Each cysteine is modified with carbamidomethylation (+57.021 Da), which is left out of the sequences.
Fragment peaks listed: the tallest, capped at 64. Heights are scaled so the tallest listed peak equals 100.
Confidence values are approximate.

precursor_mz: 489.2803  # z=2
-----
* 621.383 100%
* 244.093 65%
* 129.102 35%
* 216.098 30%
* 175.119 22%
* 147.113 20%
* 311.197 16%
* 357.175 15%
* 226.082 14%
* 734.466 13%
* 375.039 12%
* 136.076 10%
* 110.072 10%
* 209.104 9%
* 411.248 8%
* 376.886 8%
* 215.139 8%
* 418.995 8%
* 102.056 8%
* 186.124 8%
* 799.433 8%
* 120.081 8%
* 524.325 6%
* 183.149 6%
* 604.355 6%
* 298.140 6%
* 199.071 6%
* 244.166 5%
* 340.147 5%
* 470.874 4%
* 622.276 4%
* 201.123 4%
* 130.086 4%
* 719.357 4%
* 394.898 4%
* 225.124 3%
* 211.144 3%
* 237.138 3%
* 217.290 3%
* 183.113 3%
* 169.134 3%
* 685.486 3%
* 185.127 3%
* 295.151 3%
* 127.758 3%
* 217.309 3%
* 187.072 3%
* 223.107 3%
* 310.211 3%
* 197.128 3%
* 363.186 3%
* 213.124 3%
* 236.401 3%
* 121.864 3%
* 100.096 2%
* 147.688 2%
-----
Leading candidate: NEIPIVHR - very strong
Modifications: none; Monoisotopic mass: 976.5454 Da; Precursor error: +0.6 ppm; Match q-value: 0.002; Organism: Anncaliia algerae; Precursor neutral mass: 976.546 Da
Peak assignments: 621.383 (y_5), 244.093 (b_2), 216.098 (a_2), 175.119 (y_1), 311.197 (y_5^2), 357.175 (b_3), 226.082 (b_2-H2O), 734.466 (y_6), 110.072 (H immonium), 411.248 (y_3), 102.056 (E immonium), 524.325 (y_4), 183.149 (internal IP-CO), 604.355 (y_5-NH3), 340.147 (b_3-NH3), 211.144 (internal IP), 295.151 (y_2-NH3), 310.211 (internal PIV)

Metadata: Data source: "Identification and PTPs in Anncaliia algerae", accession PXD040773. The origin of the sample is Anncaliia algerae. The proteins underwent trypsin digestion. Recorded with HCD fragmentation (instrument: Q Exactive HF).